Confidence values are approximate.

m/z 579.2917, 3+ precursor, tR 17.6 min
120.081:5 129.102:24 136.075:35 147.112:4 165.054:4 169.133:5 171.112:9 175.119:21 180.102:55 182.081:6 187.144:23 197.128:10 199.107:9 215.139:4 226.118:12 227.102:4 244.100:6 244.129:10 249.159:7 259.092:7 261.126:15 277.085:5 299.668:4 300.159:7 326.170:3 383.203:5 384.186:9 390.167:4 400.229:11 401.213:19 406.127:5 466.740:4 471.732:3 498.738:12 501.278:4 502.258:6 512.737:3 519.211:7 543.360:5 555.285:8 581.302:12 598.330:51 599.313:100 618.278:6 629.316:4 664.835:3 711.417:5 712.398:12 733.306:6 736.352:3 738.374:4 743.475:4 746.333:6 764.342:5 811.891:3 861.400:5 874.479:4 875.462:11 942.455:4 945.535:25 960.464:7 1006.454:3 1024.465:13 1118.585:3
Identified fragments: 175.119 (y(1)) | 401.213 (y(3)) | 502.258 (y(4)) | 599.313 (y(5)) | 300.159 (y(5)(2+)) | 712.398 (y(6)) | 875.462 (y(7)) | 1118.585 (y(9)) | 738.374 (y(12)(2+)) | 811.891 (y(13)(2+)) | 261.126 (b(2)) | 390.167 (b(3)) | 519.211 (b(4)) | 618.278 (b(5)) | 733.306 (b(6)) | 861.400 (b(7)) | 1024.465 (b(8)) | 512.737 (b(8)(2+)) | 383.203 (y(3)-18) | 384.186 (y(3)-17) | 581.302 (y(5)-18) | 197.128 (b(2)-64) | 326.170 (b(3)-64) | 960.464 (b(8)-64) | 1006.454 (b(8)-18) | 171.112 (internal PT-28) | 199.107 (internal PT) | 227.102 (internal PQ(deam)) | 244.129 (internal DK) | 259.092 (internal EE) | 277.085 (internal M(ox)E) | 406.127 (internal M(ox)EE) | 136.075 (Y immonium)
Sequence: LM(ox)EEVDKYIPTPQ(deam)R, probable
Formula: C76H122N18O26S
Mass error: +2.0 ppm
Residues whose order the peaks leave open: P12-Q13

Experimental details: Experimental condition: organism: SEM1b microbial consortium (Ruminiclostridium thermocellum, Coprothermobacter proteolyticus, Methanothermobacter thermautotrophicus and others); material: cells from culture; medium: spruce cellulose medium; time: 18 h. Digestion enzyme: trypsin. For these measurements the instrument was Q Exactive and fragmentation was done by HCD.